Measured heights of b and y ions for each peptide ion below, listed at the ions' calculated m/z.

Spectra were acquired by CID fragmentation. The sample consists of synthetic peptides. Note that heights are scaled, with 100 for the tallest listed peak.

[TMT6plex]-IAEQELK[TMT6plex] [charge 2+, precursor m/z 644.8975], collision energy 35
(946.541, 100.0) "y6"
(489.360, 67.0) "y2"
(543.334, 62.0) "b3"
(800.435, 55.0) "b5"
(343.254, 49.0) "b1"
(746.461, 48.0) "y4"
(376.276, 43.0) "y1"
(913.519, 31.0) "b6"
(875.504, 30.0) "y5"
(414.291, 28.0) "b2"
(618.402, 28.0) "y3"
(671.393, 19.0) "b4"
(473.774, 4.0) "y6²⁺"

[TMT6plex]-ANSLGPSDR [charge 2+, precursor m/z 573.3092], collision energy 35
(971.500, 100.0) "b8"
(672.388, 53.0) "b5"
(615.366, 48.0) "b4"
(502.282, 32.0) "b3"
(531.252, 28.0) "y5"
(175.119, 23.0) "y1"
(845.411, 22.0) "y8"
(415.250, 16.0) "b2"
(474.231, 15.0) "y4"
(731.368, 14.0) "y7"
(644.336, 13.0) "y6"
(301.207, 10.0) "b1"
(856.473, 10.0) "b7"
(377.178, 4.0) "y3"
(290.146, 2.0) "y2"
(423.209, 2.0) "y8²⁺"
(769.441, 2.0) "b6"
(366.188, 1.0) "y7²⁺"

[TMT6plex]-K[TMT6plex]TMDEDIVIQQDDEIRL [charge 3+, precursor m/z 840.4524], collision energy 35
(589.810, 100.0) "b6²⁺"
(695.886, 75.0) "b8²⁺"
(646.352, 67.0) "b7²⁺"
(752.428, 33.0) "b9²⁺"
(467.775, 26.0) "b4²⁺"
(1129.585, 26.0) "y9"
(1016.501, 21.0) "y8"
(760.384, 20.0) "y6"
(816.458, 18.0) "b10²⁺"
(995.514, 17.0) "b13²⁺"
(888.442, 15.0) "y7"
(819.516, 12.0) "b3"
(645.357, 11.0) "y5"
(1060.035, 11.0) "b14²⁺"
(401.287, 10.0) "y3"
(530.330, 10.0) "y4"
(532.297, 10.0) "b5²⁺"
(1228.653, 10.0) "y10"
(1341.737, 9.0) "y11"
(880.487, 8.0) "b11²⁺"
(938.000, 7.0) "b12²⁺"
(1390.765, 7.0) "b8"
(587.428, 4.0) "b1"
(1116.577, 4.0) "b15²⁺"
(1291.697, 4.0) "b7"
(1503.849, 4.0) "b9"
(1178.613, 3.0) "b6"
(1456.764, 3.0) "y12"
(1585.807, 3.0) "y13"
(288.203, 2.0) "y2"
(410.262, 2.0) "b3²⁺"
(444.725, 2.0) "y7²⁺"
(508.754, 2.0) "y8²⁺"
(565.296, 2.0) "y9²⁺"
(793.407, 2.0) "y13²⁺"
(1063.586, 2.0) "b5"
(344.742, 1.0) "b2²⁺"
(688.476, 1.0) "b2"
(728.886, 1.0) "y12²⁺"
(934.543, 1.0) "b4"
(966.965, 1.0) "y16²⁺"

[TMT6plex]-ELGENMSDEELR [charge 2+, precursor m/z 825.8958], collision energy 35
(1105.503, 100.0) "b8"
(546.288, 84.0) "y4"
(1363.589, 55.0) "b10"
(1292.579, 36.0) "y11"
(1179.495, 35.0) "y10"
(288.203, 34.0) "y2"
(359.213, 30.0) "b1"
(658.361, 29.0) "b4"
(993.431, 26.0) "y8"
(529.318, 25.0) "b3"
(772.404, 23.0) "b5"
(472.297, 19.0) "b2"
(903.444, 19.0) "b6"
(1234.546, 19.0) "b9"
(990.476, 17.0) "b7"
(1476.673, 17.0) "b11"
(417.246, 12.0) "y3"
(661.315, 12.0) "y5"
(748.347, 11.0) "y6"
(879.388, 9.0) "y7"
(1122.473, 9.0) "y9"

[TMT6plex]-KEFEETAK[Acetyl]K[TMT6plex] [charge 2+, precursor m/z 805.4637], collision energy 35
(617.418, 100.0) "y3"
(376.276, 90.0) "y1"
(718.466, 84.0) "y4"
(763.419, 76.0) "b4"
(546.381, 74.0) "y2"
(1234.652, 66.0) "b8"
(487.308, 49.0) "b2"
(847.509, 39.0) "y5"
(1123.620, 38.0) "y7"
(993.509, 28.0) "b6"
(892.461, 27.0) "b5"
(634.376, 23.0) "b3"
(1064.546, 22.0) "b7"
(617.829, 20.0) "b8²⁺"
(976.551, 17.0) "y6"
(1252.662, 15.0) "y8"
(446.734, 9.0) "b5²⁺"
(626.835, 9.0) "y8²⁺"
(488.779, 6.0) "y6²⁺"
(562.313, 6.0) "y7²⁺"
(359.737, 5.0) "y4²⁺"
(358.265, 3.0) "b1"
(424.258, 3.0) "y5²⁺"
(382.213, 1.0) "b4²⁺"
(497.258, 1.0) "b6²⁺"
(532.777, 1.0) "b7²⁺"

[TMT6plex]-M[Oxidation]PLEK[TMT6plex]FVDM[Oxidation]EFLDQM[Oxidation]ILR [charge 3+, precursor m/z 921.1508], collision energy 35
(717.907, 100.0) "b8²⁺"
(676.381, 42.8) "y5"
(1043.536, 42.8) "b13²⁺"
(1327.638, 28.6) "y10"
(855.946, 14.3) "b10²⁺"
(1193.123, 14.3) "y17²⁺"